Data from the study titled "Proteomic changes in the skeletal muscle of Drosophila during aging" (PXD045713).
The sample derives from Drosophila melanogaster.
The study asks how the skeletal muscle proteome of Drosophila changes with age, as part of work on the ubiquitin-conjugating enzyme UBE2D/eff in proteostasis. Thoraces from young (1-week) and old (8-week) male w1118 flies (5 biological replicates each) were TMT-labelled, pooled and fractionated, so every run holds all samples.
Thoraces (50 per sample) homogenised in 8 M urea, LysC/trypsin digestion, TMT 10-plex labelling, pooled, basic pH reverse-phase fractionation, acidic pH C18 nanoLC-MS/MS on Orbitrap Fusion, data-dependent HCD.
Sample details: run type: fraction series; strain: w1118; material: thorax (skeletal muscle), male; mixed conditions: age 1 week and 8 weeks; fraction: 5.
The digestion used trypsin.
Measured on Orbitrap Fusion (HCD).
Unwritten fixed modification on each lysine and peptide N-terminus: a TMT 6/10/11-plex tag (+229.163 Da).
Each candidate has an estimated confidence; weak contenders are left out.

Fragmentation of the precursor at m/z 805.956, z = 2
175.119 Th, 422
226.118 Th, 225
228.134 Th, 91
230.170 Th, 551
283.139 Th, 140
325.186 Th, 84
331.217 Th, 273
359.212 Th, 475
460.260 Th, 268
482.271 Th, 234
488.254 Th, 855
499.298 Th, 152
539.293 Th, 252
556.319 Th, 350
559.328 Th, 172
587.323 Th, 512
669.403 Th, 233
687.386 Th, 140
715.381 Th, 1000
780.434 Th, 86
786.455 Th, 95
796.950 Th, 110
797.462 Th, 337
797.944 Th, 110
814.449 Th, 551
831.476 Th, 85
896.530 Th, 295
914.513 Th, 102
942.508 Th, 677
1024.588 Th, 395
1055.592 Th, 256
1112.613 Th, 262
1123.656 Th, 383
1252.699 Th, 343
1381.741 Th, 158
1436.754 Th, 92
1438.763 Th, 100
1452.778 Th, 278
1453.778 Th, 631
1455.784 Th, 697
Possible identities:
* EEVQVQLGPQVR | 0.99
Mods: only the fixed ones
Chemical formula: C67[13C]4H120N19[15N]O22
Calculated mass: 1609.8991 Da
Explained intensity: 83%
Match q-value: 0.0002
Organism: Drosophila melanogaster
Measured neutral mass: 1609.897 Da
Order not fixed by the main ion series: P9-V11
Peak labels:
175.119 Th, 422 = y1
226.118 Th, 225 = PQ internal
228.134 Th, 91 = VQ internal
230.170 Th, 551 = whole tag
283.139 Th, 140 = GPQ internal
325.186 Th, 84 = PQV internal
331.217 Th, 273 = a1
359.212 Th, 475 = b1
460.260 Th, 268 = a2
482.271 Th, 234 = y4-NH3
488.254 Th, 855 = b2
499.298 Th, 152 = y4
539.293 Th, 252 = y5-NH3
556.319 Th, 350 = y5
559.328 Th, 172 = a3
587.323 Th, 512 = b3
669.403 Th, 233 = y6
687.386 Th, 140 = a4
715.381 Th, 1000 = b4
780.434 Th, 86 = y7-NH3
786.455 Th, 95 = a5
796.950 Th, 110 = parent-H2O^2+
797.462 Th, 337 = y7
797.944 Th, 110 = none
814.449 Th, 551 = b5
831.476 Th, 85 = none
896.530 Th, 295 = y8
914.513 Th, 102 = a6
942.508 Th, 677 = b6
1024.588 Th, 395 = y9
1055.592 Th, 256 = b7
1112.613 Th, 262 = b8
1123.656 Th, 383 = y10
1252.699 Th, 343 = y11
1381.741 Th, 158 = none
1436.754 Th, 92 = none
1438.763 Th, 100 = none
1452.778 Th, 278 = none
1453.778 Th, 631 = none
1455.784 Th, 697 = none